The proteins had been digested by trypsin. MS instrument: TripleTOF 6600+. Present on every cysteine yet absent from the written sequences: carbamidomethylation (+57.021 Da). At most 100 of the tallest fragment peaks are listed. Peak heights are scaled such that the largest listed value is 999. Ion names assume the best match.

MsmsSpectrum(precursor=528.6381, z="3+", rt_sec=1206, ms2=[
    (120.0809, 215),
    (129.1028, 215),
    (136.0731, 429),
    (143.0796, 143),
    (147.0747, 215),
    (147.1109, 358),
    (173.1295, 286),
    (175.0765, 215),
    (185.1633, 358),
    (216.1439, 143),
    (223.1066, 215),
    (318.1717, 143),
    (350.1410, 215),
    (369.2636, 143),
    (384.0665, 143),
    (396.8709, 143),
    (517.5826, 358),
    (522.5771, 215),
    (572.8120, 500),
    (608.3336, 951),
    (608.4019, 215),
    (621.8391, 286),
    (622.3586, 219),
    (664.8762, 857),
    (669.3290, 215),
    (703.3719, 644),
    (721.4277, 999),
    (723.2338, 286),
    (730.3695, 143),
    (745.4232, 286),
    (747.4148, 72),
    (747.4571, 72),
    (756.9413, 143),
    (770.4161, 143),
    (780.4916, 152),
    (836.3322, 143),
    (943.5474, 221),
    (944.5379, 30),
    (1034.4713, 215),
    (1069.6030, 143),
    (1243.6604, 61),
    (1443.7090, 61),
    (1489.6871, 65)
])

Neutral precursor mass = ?
1582.892 Da, calculated as (m/z − 1.00728) × 3.

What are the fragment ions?
| m/z | ion |
|---|---|
| 147.1109 | y1 +K |
| 745.4232 | y7 |
| 944.5379 | y9 +AK |
| 572.8120 | y11^2 +EA |
| 608.3336 | y12^2 +A |
| 664.8762 | y13^2 +I |
| 721.4277 | y14^2 +L |
| 756.9413 | y15^2 +A |
| 143.0796 | b2 +AA |
| 129.1028 | y1-H2O |
| 622.3586 | b7-H2O |

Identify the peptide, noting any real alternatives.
{"AALIAEAAKLEATPSK": "99%"}

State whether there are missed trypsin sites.
The chain stayed uncut after K9, which makes 1.

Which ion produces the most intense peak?
For m/z 721.4277, the assignment is y14^2: the last 14 residues (LIAEAAKLEATPSK), charge 2+.